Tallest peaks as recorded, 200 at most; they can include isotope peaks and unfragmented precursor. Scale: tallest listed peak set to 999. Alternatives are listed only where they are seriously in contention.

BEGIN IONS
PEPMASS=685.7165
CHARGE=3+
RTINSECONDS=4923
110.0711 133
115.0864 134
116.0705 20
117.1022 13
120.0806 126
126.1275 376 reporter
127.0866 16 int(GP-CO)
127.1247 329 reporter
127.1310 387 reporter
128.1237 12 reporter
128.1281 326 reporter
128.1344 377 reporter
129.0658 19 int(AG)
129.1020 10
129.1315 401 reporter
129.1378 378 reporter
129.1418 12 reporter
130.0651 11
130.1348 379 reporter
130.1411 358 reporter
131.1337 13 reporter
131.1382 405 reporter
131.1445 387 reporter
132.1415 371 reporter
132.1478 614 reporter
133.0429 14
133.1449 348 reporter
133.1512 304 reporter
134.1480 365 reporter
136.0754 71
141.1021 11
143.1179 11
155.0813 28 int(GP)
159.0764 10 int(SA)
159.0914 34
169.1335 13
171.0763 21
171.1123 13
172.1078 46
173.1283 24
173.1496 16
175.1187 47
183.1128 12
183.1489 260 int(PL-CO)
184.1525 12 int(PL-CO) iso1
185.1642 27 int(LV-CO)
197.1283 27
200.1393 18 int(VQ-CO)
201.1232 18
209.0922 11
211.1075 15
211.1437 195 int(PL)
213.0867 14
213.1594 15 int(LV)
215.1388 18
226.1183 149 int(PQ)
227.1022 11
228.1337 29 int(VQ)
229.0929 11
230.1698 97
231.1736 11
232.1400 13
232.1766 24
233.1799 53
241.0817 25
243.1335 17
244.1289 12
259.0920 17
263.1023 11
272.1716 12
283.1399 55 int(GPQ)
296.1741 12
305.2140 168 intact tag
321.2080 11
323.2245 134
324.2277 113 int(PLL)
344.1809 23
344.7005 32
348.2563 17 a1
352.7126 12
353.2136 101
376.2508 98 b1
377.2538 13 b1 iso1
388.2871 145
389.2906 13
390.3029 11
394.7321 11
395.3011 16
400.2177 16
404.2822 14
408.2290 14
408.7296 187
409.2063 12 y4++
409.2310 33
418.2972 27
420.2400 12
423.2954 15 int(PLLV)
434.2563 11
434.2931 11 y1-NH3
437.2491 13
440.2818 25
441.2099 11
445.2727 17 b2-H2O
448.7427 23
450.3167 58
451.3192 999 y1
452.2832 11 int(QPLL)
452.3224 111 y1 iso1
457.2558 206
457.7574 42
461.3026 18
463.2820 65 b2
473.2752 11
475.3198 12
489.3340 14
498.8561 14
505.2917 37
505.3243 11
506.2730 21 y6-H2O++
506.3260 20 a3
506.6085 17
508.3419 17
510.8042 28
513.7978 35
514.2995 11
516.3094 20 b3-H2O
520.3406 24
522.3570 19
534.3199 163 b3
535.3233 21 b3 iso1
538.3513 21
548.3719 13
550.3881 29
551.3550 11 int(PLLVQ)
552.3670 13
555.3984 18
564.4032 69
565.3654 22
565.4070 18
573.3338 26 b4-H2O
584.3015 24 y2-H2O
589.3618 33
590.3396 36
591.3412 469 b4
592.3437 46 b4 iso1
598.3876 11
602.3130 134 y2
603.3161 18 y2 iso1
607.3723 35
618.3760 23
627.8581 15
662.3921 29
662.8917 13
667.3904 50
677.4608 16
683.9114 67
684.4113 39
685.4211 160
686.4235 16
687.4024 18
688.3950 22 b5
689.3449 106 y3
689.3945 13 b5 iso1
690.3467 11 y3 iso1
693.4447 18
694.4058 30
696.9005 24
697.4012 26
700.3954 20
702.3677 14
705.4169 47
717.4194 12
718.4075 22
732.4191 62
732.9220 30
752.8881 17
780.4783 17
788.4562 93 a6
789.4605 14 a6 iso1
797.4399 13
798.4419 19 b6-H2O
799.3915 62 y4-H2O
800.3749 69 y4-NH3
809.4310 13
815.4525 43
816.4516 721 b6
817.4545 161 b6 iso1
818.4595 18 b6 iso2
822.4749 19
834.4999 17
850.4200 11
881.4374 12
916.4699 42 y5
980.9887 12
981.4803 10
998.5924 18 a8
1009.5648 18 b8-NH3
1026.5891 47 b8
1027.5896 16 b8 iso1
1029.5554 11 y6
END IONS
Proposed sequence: (tmtpro)-ASAGPQPLLVQSC(triox)K(tmtpro) [90%]
Elemental formula: C76[13C]14H153N19[15N]4O28S | Monoisotopic mass: 2054.1327 Da | Mass error: -2.5 ppm | Share of listed intensity explained: 74% | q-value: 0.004

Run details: The analysed material came from Homo sapiens. Protein digestion was performed with trypsin. Spectra were acquired by HCD fragmentation; the instrument was Orbitrap Exploris 480.